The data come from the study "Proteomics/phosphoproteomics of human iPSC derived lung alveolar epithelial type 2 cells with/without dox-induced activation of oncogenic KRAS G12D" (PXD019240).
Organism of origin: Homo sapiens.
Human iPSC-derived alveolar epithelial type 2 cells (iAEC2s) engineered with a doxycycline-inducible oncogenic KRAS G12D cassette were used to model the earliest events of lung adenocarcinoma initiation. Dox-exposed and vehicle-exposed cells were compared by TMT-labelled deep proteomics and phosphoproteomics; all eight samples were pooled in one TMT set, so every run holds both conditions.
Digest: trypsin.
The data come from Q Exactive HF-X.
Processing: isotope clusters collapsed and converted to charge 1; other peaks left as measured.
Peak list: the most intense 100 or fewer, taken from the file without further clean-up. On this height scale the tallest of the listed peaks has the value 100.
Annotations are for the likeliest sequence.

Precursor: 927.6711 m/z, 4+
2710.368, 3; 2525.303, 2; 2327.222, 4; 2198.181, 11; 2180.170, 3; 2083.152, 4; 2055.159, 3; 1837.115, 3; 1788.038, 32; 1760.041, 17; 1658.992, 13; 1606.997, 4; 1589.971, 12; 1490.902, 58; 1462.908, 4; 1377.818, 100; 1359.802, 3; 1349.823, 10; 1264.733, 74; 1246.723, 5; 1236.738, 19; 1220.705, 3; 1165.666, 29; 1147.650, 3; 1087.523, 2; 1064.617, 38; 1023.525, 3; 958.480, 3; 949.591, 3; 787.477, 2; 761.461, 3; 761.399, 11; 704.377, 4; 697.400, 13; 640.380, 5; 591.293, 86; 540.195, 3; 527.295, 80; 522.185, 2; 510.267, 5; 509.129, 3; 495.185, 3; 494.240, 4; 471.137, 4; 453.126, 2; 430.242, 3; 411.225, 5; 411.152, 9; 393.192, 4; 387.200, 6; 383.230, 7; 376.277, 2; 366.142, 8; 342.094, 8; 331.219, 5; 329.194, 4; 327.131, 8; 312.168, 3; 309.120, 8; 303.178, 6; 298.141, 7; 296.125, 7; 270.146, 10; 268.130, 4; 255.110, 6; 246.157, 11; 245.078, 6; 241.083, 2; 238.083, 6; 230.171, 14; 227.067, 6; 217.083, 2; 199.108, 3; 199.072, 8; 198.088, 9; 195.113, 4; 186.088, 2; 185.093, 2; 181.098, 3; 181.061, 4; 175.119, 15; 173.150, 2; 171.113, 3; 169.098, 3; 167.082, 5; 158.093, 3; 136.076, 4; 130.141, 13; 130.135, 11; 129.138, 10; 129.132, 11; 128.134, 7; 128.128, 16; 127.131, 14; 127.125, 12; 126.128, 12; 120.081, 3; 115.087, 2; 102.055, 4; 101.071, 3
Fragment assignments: 175.12 is y1 | 246.16 is y2 | 393.19 is y3 | 494.24 is y4 | 591.29 is y5 | 704.38 is y6 | 761.40 is y7 | 331.22 is b1 | 949.59 is b4 | 1064.62 is b5 | 1165.67 is b6 | 1264.73 is b7 | 1377.82 is b8 | 1490.90 is b9 | 1589.97 is b10 | 158.09 is y1-NH3 | 329.19 is y3-CH4SO | 430.24 is y4-CH4SO | 527.30 is y5-CH4SO | 640.38 is y6-CH4SO | 697.40 is y7-CH4SO | 958.48 is y9-H3PO4 | 1087.52 is y10-H3PO4 | 1147.65 is b6-H2O | 1246.72 is b7-H2O | 1359.80 is b8-H2O | 1658.99 is b11-H3PO4 | 1788.04 is b12-H3PO4 | 1236.74 is a7 | 1349.82 is a8 | 1462.91 is a9 | 171.11 is internal GL | 181.10 is internal PT-H2O | 186.09 is internal QG | 199.07 is internal DT-H2O | 199.11 is internal PT | 217.08 is internal DT | 227.07 is internal ED-H2O | 245.08 is internal ED | 509.13 is internal PS(+79.97)ED | 101.07 is imm. Q | 102.06 is imm. E | 120.08 is imm. F | 230.17 is whole tag | 126.13 is tag reporter | 127.13 is tag reporter | 127.13 is tag reporter | 128.13 is tag reporter | 128.13 is tag reporter | 129.13 is tag reporter | 129.14 is tag reporter | 130.14 is tag reporter | 130.14 is tag reporter
Call: (+229.16)-TFNK(+229.16)DTVIIVS(+79.97)EPS(+79.97)EDEES(+79.97)QGLPTM(+15.99)AR (0.95)
Modified residues: a TMT 6/10/11-plex tag on the N-terminus, a TMT 6/10/11-plex tag on K4, phosphorylation on S11, phosphorylation on S14, phosphorylation on S19 and oxidation on M25 | Elemental formula: C143[13C]8H248N35[15N]2O62P3S | Bond coverage: 15 of 26 | Protein's organism: Homo sapiens | Order taken from the database: F2-K4, S11-Q20